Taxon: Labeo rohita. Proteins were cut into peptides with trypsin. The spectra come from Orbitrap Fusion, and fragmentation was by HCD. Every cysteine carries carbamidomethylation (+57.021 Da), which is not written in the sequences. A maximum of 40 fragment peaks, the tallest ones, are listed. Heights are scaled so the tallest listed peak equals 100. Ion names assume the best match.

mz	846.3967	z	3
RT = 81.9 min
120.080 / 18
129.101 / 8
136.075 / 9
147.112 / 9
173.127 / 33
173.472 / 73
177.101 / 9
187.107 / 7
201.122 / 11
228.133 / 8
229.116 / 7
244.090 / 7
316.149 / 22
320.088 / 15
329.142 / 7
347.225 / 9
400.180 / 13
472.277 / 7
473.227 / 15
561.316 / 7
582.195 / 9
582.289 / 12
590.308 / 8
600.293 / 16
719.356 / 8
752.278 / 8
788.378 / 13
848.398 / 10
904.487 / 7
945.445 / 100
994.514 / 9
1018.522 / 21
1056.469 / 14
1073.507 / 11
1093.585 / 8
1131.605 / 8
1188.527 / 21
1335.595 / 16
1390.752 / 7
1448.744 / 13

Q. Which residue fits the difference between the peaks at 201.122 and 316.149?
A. The observed gap, 115.027, agrees with the residue mass of aspartate (D), 115.027.

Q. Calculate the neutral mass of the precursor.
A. 2536.168 Da. Working: subtract the proton mass 1.00728 from the m/z, then multiply by 3.

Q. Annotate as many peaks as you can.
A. {"y1": 147.11, "y3": 347.23, "y5": 590.31, "y6": 719.36, "y7": 848.40, "y8": 945.45, "y8 2+": 473.23, "y9": 1073.51, "y10": 1188.53, "y11": 1335.60, "b2": 201.12, "b3": 316.15, "b6": 600.29, "y1-H2O": 129.10, "y9-NH3": 1056.47, "b6-H2O": 582.29, "a2": 173.13, "internal-GIG": 228.13, "internal-ID": 229.12, "internal-DQ": 244.09, "internal-GDM[Oxidation]": 320.09, "internal-DVN": 329.14, "internal-DVNA": 400.18, "imm. F": 120.08}

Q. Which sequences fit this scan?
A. SIDVNAIGIGDM[Oxidation]FDQPEENESLK - 0.99

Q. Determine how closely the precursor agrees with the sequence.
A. theoretical_mz=846.3952; error=+1.7 ppm.

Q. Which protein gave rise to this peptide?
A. Phosphorylase b kinase regulatory subunit (ROHU_015029, A0A498NR97), residues 726 to 748.

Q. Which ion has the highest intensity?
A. You are looking at y8 at m/z 945.445, which corresponds to the last 8 residues (PEENESLK), charge 1+.

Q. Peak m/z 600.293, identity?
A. m/z 600.293 is identified as b6, representing the first 6 residues (SIDVNA), charge 1+.